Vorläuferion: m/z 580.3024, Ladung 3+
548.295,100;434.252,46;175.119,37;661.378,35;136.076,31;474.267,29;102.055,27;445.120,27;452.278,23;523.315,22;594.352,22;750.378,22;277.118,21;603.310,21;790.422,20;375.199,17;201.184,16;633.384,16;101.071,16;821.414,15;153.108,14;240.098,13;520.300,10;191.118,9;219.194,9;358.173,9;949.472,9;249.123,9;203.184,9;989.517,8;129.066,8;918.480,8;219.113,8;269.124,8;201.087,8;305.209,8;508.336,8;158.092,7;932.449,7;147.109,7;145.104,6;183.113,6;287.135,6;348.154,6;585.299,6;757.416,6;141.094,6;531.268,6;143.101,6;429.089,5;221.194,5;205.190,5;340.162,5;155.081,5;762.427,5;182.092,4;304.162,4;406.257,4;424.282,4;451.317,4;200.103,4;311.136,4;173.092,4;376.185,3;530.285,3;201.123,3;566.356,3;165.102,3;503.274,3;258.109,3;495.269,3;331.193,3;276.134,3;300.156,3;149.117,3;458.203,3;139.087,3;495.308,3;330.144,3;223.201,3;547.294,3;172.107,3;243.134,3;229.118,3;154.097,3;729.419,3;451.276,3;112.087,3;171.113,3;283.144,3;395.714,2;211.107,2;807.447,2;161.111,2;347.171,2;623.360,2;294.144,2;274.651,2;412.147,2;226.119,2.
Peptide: (itraq8)-ENLEQAFEVAER
P(correct): 99%
PTMs: an iTRAQ 8-plex tag on the N-terminus
Molecular formula: C68[13C]7H119N20[15N]O26
Explained intensity: 65%
Protein: Microtubule-actin cross-linking factor 1 (Macf1, D3ZHV2)
Precursor neutral mass: 1737.885 Da
Assignments:
| m/z | ion |
|---|---|
| 175.119 | y1 |
| 304.162 | y2 |
| 375.199 | y3 |
| 474.267 | y4 |
| 603.310 | y5 |
| 750.378 | y6 |
| 821.414 | y7 |
| 949.472 | y8 |
| 434.252 | b1 |
| 548.295 | b2 |
| 661.378 | b3 |
| 790.422 | b4 |
| 918.480 | b5 |
| 989.517 | b6 |
| 158.092 | y1-NH3 |
| 287.135 | y2-NH3 |
| 358.173 | y3-NH3 |
| 585.299 | y5-H2O |
| 932.449 | y8-NH3 |
| 530.285 | b2-H2O |
| 531.268 | b2-NH3 |
| 406.257 | a1 |
| 520.300 | a2 |
| 633.384 | a3 |
| 762.427 | a4 |
| 171.113 | internal-VA |
| 172.107 | internal-QA-CO |
| 173.092 | internal-AE-CO |
| 191.118 | internal-AF-CO |
| 200.103 | internal-QA |
| 201.087 | internal-AE |
| 201.123 | internal-EV-CO |
| 211.107 | internal-EV-H2O |
| 219.113 | internal-AF |
| 229.118 | internal-EV |
| 240.098 | internal-EQ-H2O |
| 243.134 | internal-LE |
| 249.123 | internal-FE-CO |
| 258.109 | internal-EQ |
| 277.118 | internal-FE |
| 300.156 | internal-EVA |
| 330.144 | internal-AFE-H2O |
| 347.171 | internal-QAF |
| 348.154 | internal-AFE |
| 376.185 | internal-FEV |
| 101.071 | imm Q |
| 102.055 | imm E |
| 112.087 | imm R-NH3 |
| 305.209 | whole tag |

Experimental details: The sample was obtained from Rattus rattus. Conditions of this sample: material: INS-1E insulinoma cells; strain: INS-1E. Proteolytic enzyme: trypsin. The mass spectrometer used was LTQ Orbitrap Velos, with HCD as the fragmentation method.